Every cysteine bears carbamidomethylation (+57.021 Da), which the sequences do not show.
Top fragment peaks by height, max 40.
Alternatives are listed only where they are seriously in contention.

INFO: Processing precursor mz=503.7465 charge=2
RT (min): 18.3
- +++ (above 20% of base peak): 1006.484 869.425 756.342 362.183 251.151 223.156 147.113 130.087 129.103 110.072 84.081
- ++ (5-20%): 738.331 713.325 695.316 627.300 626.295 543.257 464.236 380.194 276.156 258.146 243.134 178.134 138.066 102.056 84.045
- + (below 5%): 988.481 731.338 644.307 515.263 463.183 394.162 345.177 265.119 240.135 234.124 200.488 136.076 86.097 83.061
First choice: HLEYTSEK
Confidence in the match: very high, 99%
Runners-up: none close
Formula: C44H67N11O16 | Calculated mass: 1005.4767 Da | Bonds covered: 7 of 7 | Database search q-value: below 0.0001 | Source protein: Elongation factor Tu (tufA, A0A0B7GXP9) | Residues: 67-74 | Measured neutral mass: 1005.478 Da
Peak annotations:
* 84.045 = immonium E-H2O
* 84.081 = immonium K-NH3
* 86.097 = immonium L/I
* 102.056 = immonium E
* 110.072 = immonium H
* 129.103 = y(1)-H2O
* 130.087 = y(1)-NH3
* 136.076 = immonium Y
* 147.113 = y(1)
* 223.156 = a(2)
* 243.134 = int. LE
* 251.151 = b(2)
* 258.146 = y(2)-H2O
* 265.119 = int. YT
* 276.156 = y(2)
* 345.177 = y(3)-H2O
* 362.183 = b(3)-H2O
* 380.194 = b(3)
* 394.162 = int. EYT
* 464.236 = y(4)
* 515.263 = a(4)
* 543.257 = b(4)
* 626.295 = b(5)-H2O
* 627.300 = y(5)
* 644.307 = b(5)
* 713.325 = b(6)-H2O
* 731.338 = b(6)
* 738.331 = y(6)-H2O
* 756.342 = y(6)
* 869.425 = y(7)
* 1006.484 = p

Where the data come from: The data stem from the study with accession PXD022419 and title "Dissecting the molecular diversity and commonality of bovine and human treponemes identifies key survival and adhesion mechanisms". Sample conditions: organism: Treponema phagedenis; material: cell pellet. The proteins had been digested by trypsin. Spectra from Q Exactive.